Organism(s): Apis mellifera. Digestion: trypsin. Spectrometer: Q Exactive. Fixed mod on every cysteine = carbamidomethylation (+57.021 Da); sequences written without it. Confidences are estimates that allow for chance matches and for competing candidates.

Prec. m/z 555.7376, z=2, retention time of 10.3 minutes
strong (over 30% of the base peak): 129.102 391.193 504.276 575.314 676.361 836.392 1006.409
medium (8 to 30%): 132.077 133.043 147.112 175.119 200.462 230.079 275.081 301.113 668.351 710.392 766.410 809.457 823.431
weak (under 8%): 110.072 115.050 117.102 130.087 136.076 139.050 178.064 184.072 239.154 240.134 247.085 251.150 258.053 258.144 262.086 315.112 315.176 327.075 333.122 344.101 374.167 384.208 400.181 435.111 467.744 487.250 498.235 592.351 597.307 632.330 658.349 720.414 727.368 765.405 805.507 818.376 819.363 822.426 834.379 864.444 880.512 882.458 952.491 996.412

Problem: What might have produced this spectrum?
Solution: NCCTALSER (99%)

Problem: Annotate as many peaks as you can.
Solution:
  175.119 y1
  391.193 y3
  504.276 y4
  575.314 y5
  676.361 y6
  836.392 y7
  275.081 b2
  435.111 b3
  374.167 y3-NH3
  487.250 y4-NH3
  658.349 y6-H2O
  818.376 y7-H2O
  819.363 y7-NH3
  258.053 b2-NH3
  247.085 a2
  262.086 int(CT)
  315.112 int(CTA-H2O)
  333.122 int(CTA)
  133.043 C(cam) immonium

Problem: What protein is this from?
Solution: Metaxin-2 isoform X1 (726364, A0A7M7GJB8), residues 190 to 198.